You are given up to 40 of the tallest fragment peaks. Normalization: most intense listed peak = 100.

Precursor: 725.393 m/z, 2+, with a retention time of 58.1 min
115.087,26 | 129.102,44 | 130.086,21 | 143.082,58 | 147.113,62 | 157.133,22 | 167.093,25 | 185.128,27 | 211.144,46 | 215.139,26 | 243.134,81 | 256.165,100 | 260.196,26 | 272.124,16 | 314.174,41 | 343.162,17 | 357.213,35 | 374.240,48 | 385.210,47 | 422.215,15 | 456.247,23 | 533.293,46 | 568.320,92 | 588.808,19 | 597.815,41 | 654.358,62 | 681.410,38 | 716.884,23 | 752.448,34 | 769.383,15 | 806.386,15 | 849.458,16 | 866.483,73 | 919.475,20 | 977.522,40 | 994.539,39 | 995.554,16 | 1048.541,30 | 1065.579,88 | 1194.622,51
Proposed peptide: AALEAQNALH[+57.0215]NIK
Confidence: probable
Mods: carbamidomethylation on H10
Elemental formula: C62H104N20O20
Matched intensity: 88%
Protein: CUGBP Elav-like family member 2 (CELF2, O95319)
Species: Homo sapiens
Measured neutral mass: 1448.771 Da
Order not fixed by the main ion series: none
Peaks accounted for:
147.113 y1
260.196 y2
374.240 y3
568.320 y4
681.410 y5
752.448 y6
866.483 y7
994.539 y8
1065.579 y9
533.293 y9^2
1194.622 y10
597.815 y10^2
654.358 y11^2
143.082 b2
256.165 b3
385.210 b4
456.247 b5
769.383 b8
129.102 y1-H2O
130.086 y1-NH3
357.213 y3-NH3
849.458 y7-NH3
977.522 y8-NH3
588.808 y10-H2O^2
115.087 a2
716.884 parent-NH3^2
157.133 AL-CO internal
185.128 AL internal
215.139 LE-CO internal
243.134 LE internal
314.174 ALE internal
422.215 LH[+57.0215]N internal

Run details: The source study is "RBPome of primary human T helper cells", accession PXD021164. Sample: Homo sapiens. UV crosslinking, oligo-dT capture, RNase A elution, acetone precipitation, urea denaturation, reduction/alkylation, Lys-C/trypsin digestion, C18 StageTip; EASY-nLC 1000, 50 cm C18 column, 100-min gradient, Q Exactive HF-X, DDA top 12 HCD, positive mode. Sample conditions: material: CD4+ T helper cells (TH0 culture); treatment: UV crosslinking; extract: oligo-dT RNA interactome capture eluate, RNase treated. Enzymatic digestion was performed using trypsin. The method of fragmentation was HCD.